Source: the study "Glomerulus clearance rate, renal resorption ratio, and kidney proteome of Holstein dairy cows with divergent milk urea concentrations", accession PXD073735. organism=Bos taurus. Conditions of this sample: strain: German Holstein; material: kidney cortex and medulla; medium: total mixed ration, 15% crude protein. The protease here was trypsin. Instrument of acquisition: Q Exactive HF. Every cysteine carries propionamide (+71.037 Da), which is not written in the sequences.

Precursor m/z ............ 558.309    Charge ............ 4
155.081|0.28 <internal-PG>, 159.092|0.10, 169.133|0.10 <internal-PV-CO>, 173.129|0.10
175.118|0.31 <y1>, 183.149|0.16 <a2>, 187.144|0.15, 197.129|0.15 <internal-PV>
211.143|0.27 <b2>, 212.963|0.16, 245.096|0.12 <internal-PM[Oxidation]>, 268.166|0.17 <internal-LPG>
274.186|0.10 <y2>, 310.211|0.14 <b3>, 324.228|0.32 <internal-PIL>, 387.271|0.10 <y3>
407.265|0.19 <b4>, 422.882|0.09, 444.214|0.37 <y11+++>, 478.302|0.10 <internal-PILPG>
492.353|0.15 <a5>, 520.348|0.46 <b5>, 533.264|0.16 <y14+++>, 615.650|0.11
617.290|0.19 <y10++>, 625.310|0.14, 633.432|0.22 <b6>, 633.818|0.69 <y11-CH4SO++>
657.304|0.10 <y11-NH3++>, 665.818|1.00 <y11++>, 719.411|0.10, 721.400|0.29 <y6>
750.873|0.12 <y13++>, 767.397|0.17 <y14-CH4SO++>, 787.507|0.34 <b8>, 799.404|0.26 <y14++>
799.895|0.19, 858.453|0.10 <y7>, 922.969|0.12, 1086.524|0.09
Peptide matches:
1. IPVPILPGLPM[Oxidation]NNHGNYIVR, probability 98%
PTMs: oxidation on M11 | Elemental formula: C102H164N28O26S | Calculated mass: 2229.2092 Da | Source protein: Electron transfer flavoprotein-ubiquinone oxidoreductase, mitochondrial (ETFDH, Q2KIG0) | Taxon: Bos taurus | Measured neutral mass: 2229.207 Da | Order taken from the database: I1-P2, M11-N13, G15-Y17